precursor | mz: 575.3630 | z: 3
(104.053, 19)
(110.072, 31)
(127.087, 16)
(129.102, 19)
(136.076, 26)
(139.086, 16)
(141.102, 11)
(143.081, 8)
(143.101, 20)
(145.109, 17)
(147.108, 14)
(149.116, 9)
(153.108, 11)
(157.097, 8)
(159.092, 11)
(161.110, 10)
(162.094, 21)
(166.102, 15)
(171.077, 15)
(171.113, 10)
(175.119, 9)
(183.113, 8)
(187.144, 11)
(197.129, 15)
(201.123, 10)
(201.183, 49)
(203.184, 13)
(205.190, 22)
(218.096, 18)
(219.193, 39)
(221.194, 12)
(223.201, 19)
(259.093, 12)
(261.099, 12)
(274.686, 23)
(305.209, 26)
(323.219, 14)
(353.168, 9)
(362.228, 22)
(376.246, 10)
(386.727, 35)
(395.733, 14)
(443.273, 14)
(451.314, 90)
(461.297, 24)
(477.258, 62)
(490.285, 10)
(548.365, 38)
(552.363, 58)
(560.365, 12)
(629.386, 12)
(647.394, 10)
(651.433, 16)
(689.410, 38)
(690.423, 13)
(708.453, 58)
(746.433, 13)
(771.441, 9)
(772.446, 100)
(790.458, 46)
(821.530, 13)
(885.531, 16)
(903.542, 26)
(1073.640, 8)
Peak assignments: b_5-H2O (772.446); y_1 (451.314); b_2 (477.258); y_2 (552.363); b_5 (790.458); b_4 (689.410); b_6 (903.542); cleaved tag (305.209); b_1 (362.228); y_3 (651.433); b_6-H2O (885.531); y_5 (821.530); b_8 (1073.640)
Peptide: [+304.2054]-GDVLTIVAVTK[+304.2054], almost certain
Modified residues: an iTRAQ 8-plex tag on the N-terminus and an iTRAQ 8-plex tag on K11
Molecular formula: C64[13C]14H138N18[15N]2O22
Matched intensity: 37%
Bonds covered: 8 of 10
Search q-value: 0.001
Order taken from the database: V3-L4, V7-A8

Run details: Proteolysis: trypsin. Source instrument: Q Exactive.